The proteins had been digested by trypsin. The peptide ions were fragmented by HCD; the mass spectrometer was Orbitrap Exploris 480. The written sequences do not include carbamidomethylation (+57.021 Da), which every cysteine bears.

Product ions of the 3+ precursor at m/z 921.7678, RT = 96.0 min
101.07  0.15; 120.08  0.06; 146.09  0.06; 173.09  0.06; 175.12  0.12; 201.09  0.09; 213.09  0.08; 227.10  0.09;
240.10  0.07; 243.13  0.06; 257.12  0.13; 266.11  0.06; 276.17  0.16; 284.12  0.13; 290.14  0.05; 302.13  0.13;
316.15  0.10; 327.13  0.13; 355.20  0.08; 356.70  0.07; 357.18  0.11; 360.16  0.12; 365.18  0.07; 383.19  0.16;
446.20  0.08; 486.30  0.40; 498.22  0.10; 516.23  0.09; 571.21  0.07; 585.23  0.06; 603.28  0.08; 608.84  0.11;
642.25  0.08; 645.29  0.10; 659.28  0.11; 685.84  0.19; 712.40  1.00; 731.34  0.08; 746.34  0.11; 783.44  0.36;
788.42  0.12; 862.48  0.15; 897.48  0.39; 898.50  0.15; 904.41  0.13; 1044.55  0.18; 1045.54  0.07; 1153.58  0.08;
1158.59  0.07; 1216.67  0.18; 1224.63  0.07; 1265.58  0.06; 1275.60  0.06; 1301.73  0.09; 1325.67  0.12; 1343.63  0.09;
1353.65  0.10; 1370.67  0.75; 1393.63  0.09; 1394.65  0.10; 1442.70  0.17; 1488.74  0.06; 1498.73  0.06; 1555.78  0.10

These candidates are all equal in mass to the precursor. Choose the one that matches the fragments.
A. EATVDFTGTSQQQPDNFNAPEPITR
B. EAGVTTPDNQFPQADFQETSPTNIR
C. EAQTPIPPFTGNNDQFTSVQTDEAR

Option A, EATVDFTGTSQQQPDNFNAPEPITR. A count of matched b and y ions gives 17 for A, 5 for B and 2 for C.

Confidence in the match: 99%
Assigned peaks: 101.07: immonium Q | 120.08: immonium F | 173.09: a2 | 175.12: y1 | 201.09: b2 | 213.09: internal-PD | 227.10: internal-PE | 257.12: internal-QQ | 276.17: y2 | 284.12: b3-H2O | 302.13: b3 | 316.15: internal-TVD | 327.13: internal-PDN | 356.70: y6++ | 383.19: b4-H2O | 486.30: y4 | 498.22: b5-H2O | 516.23: b5 | 645.29: b6-H2O | 659.28: internal-PDNFNA | 685.84: y12++ | 712.40: y6 | 746.34: b7-H2O | 783.44: y7 | 897.48: y8 | 904.41: b9-H2O | 1044.55: y9 | 1158.59: y10 | 1265.58: b12 | 1353.65: y12-NH3 | 1370.67: y12 | 1393.63: b13 | 1498.73: y13